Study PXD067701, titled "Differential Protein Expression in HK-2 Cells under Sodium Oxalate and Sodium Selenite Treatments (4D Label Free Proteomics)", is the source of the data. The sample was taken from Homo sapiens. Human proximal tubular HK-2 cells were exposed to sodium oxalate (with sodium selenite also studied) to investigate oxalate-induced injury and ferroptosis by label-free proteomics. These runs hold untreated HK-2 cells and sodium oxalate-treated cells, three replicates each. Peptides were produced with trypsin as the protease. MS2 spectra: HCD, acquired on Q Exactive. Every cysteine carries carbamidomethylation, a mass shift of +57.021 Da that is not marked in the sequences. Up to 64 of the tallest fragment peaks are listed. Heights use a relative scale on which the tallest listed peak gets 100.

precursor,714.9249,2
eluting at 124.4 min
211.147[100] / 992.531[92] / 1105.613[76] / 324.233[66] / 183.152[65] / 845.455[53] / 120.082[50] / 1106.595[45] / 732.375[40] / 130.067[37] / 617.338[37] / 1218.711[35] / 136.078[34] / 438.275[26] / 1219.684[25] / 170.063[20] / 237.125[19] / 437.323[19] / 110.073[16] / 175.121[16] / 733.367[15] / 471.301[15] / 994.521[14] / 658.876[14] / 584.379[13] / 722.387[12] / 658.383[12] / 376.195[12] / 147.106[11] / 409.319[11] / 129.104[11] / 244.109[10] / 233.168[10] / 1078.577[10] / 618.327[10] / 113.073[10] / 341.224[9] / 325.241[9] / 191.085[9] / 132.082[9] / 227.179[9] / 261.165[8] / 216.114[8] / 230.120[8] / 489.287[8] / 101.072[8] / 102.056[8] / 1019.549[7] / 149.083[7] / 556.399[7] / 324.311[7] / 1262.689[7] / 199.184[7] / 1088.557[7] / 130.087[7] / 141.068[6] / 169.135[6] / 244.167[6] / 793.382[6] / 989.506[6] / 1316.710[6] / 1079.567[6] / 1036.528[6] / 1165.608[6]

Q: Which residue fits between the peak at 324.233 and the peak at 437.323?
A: That is a gap of 113.090, so it matches leucine or isoleucine (L/I) (residue mass 113.084).

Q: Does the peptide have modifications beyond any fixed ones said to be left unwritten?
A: No modification to report.

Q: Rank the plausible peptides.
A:
* LPILFIDQLSNR (0.99)

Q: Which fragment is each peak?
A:
101.072	imm Q
120.082	imm F
175.121	y1
183.152	a2
199.184	internal IL-28
211.147	b2
227.179	internal IL
324.233	b3
376.195	y3
409.319	a4
437.323	b4
471.301	internal PILF
489.287	y4
584.379	b5
617.338	y5
658.383	y11^2
732.375	y6
845.455	y7
992.531	y8
1105.613	y9
1218.711	y10

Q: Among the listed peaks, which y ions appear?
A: y1, y3, y4, y5, y6, y7, y8, y9, y10 and y11.

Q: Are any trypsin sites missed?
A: No.

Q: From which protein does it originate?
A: Lipid scramblase CLPTM1L (CLPTM1L, Q96KA5), residues 210 to 221.

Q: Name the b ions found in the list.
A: b2, b3, b4 and b5.